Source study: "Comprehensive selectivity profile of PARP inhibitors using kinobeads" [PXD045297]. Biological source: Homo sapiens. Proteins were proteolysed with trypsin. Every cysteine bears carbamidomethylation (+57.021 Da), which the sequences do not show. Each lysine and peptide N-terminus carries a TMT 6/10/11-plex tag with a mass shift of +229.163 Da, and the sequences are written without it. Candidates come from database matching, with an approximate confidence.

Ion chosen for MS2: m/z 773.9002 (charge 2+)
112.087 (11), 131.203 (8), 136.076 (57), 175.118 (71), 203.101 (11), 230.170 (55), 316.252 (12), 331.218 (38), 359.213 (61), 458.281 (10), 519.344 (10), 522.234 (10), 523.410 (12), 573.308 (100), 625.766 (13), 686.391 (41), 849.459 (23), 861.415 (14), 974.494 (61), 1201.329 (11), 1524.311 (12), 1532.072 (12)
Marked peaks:
y1 +R: 175.118
y7: 861.415
y8 +L: 974.494
b1 +E: 359.213
b2 +V: 458.281
b3 +D: 573.308
b4 +L: 686.391
b5 +Y: 849.459
a1: 331.218
int. TT: 203.101
immonium R-NH3: 112.087
immonium Y: 136.076
tag ion: 230.170
Possible sequences:
* EVDLYTGYTTR | confident
Modifications: only the fixed ones
Chemical formula: C66[13C]4H108N15[15N]O23
Theoretical neutral mass: 1545.7878 Da
Mass error: -1.2 ppm
Bonds covered: 6 of 10
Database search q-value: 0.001
Precursor neutral mass: 1545.786 Da
Residues the ladder does not order: T6-T10